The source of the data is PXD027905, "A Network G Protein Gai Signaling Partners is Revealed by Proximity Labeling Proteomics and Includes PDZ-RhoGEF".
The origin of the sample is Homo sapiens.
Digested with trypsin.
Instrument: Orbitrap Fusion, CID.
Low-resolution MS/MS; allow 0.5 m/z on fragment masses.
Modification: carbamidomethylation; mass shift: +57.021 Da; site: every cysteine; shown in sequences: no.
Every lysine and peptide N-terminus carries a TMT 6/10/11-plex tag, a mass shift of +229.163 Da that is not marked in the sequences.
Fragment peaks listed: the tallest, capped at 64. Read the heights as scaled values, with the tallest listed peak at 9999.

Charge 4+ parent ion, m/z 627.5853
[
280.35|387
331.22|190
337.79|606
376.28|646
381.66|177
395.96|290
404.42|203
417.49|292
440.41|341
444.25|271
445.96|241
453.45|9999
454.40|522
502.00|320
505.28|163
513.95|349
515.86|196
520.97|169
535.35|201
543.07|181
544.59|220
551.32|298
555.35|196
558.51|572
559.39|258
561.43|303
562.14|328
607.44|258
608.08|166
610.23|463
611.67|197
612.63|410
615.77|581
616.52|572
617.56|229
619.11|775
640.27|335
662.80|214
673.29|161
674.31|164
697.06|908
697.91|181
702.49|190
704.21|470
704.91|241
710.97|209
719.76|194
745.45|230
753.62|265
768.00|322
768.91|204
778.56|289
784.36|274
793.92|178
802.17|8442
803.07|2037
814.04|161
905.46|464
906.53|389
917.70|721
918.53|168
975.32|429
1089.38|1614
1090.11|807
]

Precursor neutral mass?
Evaluating 4 × (m/z − 1.00728) gives 2506.312 Da.

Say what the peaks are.
551.32  y10++
697.06  y12++ +YQ
753.62  y13++ +I
802.17  y14++ +P
905.46  b6+
453.45  b6++
768.00  b12++
917.70  b15++ +LAD
1089.38  b18++ +DID

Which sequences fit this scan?
RVSFADPIYQAGLADDIDRR (0.99)

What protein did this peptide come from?
Telomere-associated protein RIF1 (RIF1, Q5UIP0), residues 2203 to 2222.

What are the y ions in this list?
y10, y12, y13 and y14.